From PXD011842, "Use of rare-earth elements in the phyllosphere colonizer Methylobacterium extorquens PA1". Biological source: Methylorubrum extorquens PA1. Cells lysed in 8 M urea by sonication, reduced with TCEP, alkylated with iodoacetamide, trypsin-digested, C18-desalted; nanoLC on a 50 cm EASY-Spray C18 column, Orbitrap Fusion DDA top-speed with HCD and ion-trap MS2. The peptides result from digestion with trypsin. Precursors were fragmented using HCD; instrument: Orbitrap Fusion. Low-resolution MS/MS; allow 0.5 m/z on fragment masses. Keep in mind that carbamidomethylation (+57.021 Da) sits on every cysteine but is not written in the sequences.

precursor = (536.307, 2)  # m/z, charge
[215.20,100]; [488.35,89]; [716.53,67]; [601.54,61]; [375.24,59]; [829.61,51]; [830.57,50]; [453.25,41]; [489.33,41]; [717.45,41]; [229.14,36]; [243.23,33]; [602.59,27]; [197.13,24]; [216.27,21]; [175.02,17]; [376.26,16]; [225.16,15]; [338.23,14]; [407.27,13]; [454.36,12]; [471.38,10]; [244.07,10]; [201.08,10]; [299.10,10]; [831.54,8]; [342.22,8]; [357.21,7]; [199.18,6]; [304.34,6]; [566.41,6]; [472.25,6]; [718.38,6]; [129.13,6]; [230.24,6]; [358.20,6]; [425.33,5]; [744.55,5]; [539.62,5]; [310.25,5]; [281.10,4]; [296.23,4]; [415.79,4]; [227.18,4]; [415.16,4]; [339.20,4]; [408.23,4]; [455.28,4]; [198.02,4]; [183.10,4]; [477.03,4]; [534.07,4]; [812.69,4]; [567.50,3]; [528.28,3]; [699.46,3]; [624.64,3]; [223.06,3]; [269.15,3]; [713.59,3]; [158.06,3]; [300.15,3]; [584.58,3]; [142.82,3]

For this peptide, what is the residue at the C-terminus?
Arginine, R.

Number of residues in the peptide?
Residues: 9.

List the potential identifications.
EILDILAER
Conf.: confident
Close rivals: n/a

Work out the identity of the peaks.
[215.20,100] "a2"; [488.35,89] "y4"; [716.53,67] "y6"; [601.54,61] "y5"; [375.24,59] "y3"; [829.61,51] "y7"; [830.57,50] "unknown"; [453.25,41] "unknown"; [489.33,41] "unknown"; [717.45,41] "unknown"; [229.14,36] "unknown"; [243.23,33] "b2"; [602.59,27] "y5 iso1"; [197.13,24] "unknown"; [216.27,21] "unknown"; [175.02,17] "unknown"; [376.26,16] "y3 iso1"; [225.16,15] "b2-H2O"; [338.23,14] "b3-H2O"; [407.27,13] "unknown"; [454.36,12] "unknown"; [471.38,10] "b4"; [244.07,10] "unknown"; [201.08,10] "unknown"; [299.10,10] "unknown"; [831.54,8] "unknown"; [342.22,8] "unknown"; [357.21,7] "y3-H2O"; [199.18,6] "unknown"; [304.34,6] "y2"; [566.41,6] "b5-H2O"; [472.25,6] "unknown"; [718.38,6] "unknown"; [129.13,6] "unknown"; [230.24,6] "unknown"; [358.20,6] "unknown"; [425.33,5] "unknown"; [744.55,5] "unknown"; [539.62,5] "unknown"; [310.25,5] "unknown"; [281.10,4] "unknown"; [296.23,4] "unknown"; [415.79,4] "unknown"; [227.18,4] "unknown"; [415.16,4] "unknown"; [339.20,4] "unknown"; [408.23,4] "unknown"; [455.28,4] "unknown"; [198.02,4] "unknown"; [183.10,4] "unknown"; [477.03,4] "unknown"; [534.07,4] "unknown"; [812.69,4] "unknown"; [567.50,3] "unknown"; [528.28,3] "unknown"; [699.46,3] "y6-NH3"; [624.64,3] "unknown"; [223.06,3] "unknown"; [269.15,3] "unknown"; [713.59,3] "unknown"; [158.06,3] "unknown"; [300.15,3] "unknown"; [584.58,3] "unknown"; [142.82,3] "unknown"

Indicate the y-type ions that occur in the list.
y2, y3, y4, y5, y6 and y7.

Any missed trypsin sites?
Zero.